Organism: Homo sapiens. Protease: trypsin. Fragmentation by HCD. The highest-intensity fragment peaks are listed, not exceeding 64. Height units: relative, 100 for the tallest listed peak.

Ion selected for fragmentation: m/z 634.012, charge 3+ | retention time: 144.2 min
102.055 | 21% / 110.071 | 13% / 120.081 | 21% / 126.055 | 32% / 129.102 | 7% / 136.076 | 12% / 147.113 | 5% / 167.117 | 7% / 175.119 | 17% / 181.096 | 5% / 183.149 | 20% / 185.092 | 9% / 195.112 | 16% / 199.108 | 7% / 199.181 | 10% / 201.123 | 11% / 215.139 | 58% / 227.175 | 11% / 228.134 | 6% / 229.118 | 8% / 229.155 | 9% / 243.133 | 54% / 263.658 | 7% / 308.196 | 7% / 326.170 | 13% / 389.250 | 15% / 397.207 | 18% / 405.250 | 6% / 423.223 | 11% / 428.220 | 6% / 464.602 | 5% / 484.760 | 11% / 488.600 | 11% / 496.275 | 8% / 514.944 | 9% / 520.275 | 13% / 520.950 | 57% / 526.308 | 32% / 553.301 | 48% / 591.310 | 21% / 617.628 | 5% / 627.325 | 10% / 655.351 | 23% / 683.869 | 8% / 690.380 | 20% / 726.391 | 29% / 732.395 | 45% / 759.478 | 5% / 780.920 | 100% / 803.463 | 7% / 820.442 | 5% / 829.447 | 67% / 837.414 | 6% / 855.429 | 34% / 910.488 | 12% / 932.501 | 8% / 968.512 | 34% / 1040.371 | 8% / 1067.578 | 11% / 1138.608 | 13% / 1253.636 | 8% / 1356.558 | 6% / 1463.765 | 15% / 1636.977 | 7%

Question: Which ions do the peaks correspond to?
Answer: 175.119 y1+, 389.250 y3+, 526.308 y4+, 263.658 y4++, 655.351 y5+, 726.391 y6+, 855.429 y7+, 428.220 y7++, 968.512 y8+, 484.760 y8++, 1067.578 y9+, 1138.608 y10+, 1253.636 y11+, 627.325 y11++, 683.869 y12++, 732.395 y13++, 780.920 y14++, 520.950 y14+++, 829.447 y15++, 553.301 y15+++, 243.133 b2+, 932.501 b9+, 837.414 y7-H2O+, 820.442 y15-H2O++, 215.139 a2+, 167.117 internal PP-CO, 195.112 internal PP, 201.123 internal LD-CO, 229.118 internal LD, 308.196 internal PPL, 326.170 internal PLD, 397.207 internal PLDA, 405.250 internal PPPL, 423.223 internal PPLD, 496.275 internal PLDAV, 520.275 internal PPPLD, 591.310 internal PPPLDA, 102.055 immonium E, 110.071 immonium H

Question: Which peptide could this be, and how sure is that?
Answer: IEPPPLDAVIEAEHTLR (confidence 99%)